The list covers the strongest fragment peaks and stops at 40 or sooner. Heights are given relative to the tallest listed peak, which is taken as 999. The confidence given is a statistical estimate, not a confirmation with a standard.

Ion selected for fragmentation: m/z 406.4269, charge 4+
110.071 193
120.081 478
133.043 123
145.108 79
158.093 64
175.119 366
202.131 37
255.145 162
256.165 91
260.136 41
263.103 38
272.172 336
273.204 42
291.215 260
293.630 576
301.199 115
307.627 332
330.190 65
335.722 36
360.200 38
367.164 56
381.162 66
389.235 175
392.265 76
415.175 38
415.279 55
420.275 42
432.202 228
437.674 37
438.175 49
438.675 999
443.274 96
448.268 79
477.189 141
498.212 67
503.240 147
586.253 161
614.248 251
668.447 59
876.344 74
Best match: (itraq4)-DC(cam)GHFDFPAC(cam)PR
How sure: 0.99
PTMs: an iTRAQ 4-plex tag on the N-terminus, carbamidomethylation on C2 and carbamidomethylation on C10 | Elemental formula: C67[13C]3H99N20[15N]O20S2 | Theoretical neutral mass: 1621.6888 Da | Mass error: -6.3 ppm | Protein's organism: Mus musculus | Precursor neutral mass: 1621.678 Da | Residues whose order the peaks leave open: C2-G3, F7-P8
Fragment ions:
110.071 193 immonium H
120.081 478 immonium F
133.043 123 immonium C(cam)
145.108 79 intact tag
158.093 64 y1-NH3
175.119 366 y1
202.131 37 n/a
255.145 162 y2-NH3
256.165 91 n/a
260.136 41 b1
263.103 38 internal FD
272.172 336 y2
273.204 42 n/a
291.215 260 n/a
293.630 576 n/a
301.199 115 n/a
307.627 332 b4^2+
330.190 65 n/a
335.722 36 n/a
360.200 38 n/a
367.164 56 n/a
381.162 66 b5^2+
389.235 175 n/a
392.265 76 n/a
415.175 38 y3-NH3
415.279 55 n/a
420.275 42 n/a
432.202 228 y3
437.674 37 n/a
438.175 49 n/a
438.675 999 b6^2+
443.274 96 n/a
448.268 79 n/a
477.189 141 b3
498.212 67 n/a
503.240 147 y4
586.253 161 a4
614.248 251 b4
668.447 59 n/a
876.344 74 b6

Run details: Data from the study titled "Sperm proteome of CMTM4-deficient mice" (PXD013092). Species: Mus musculus. Conditions of this sample: material: sperm; itraq mix: Cmtm4 knockout and wild type. Proteolysis was carried out with trypsin. Instrument of acquisition: Q Exactive.